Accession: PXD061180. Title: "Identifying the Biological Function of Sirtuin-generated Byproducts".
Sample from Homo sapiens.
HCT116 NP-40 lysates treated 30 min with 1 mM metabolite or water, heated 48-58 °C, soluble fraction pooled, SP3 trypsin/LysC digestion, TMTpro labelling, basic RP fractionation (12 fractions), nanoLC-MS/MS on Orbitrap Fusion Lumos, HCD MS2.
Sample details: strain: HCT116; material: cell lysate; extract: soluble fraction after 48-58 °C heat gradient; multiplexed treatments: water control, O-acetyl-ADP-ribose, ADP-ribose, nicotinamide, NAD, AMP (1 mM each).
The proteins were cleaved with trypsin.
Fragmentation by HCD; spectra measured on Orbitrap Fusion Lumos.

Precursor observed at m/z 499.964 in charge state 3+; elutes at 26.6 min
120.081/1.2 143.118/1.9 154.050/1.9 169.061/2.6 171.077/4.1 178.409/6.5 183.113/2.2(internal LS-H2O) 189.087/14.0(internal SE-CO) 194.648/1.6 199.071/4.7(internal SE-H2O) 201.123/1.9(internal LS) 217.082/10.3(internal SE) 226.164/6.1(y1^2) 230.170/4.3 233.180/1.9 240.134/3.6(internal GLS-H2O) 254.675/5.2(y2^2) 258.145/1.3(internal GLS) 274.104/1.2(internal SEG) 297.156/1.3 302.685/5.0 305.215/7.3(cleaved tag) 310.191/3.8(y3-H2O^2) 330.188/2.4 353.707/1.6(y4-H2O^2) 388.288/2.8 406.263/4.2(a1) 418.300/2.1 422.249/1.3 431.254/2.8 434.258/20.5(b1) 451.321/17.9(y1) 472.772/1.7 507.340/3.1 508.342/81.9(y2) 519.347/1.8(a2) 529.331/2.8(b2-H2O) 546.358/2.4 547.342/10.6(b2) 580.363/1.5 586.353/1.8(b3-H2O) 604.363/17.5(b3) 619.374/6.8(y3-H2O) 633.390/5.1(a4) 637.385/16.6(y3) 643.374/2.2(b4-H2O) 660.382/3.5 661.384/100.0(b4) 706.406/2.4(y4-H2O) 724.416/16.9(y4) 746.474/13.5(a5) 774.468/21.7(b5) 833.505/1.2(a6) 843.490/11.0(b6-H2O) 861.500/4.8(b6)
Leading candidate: [TMTpro]-ELGGLSEGK[TMTpro] (almost certain)
PTMs: a TMTpro tag on the N-terminus and a TMTpro tag on K9
Matched intensity: 88%
Backbone bonds with an ion: 8 of 8
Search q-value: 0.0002
Organism: Homo sapiens
Precursor neutral mass: 1496.870 Da
Order taken from the database: none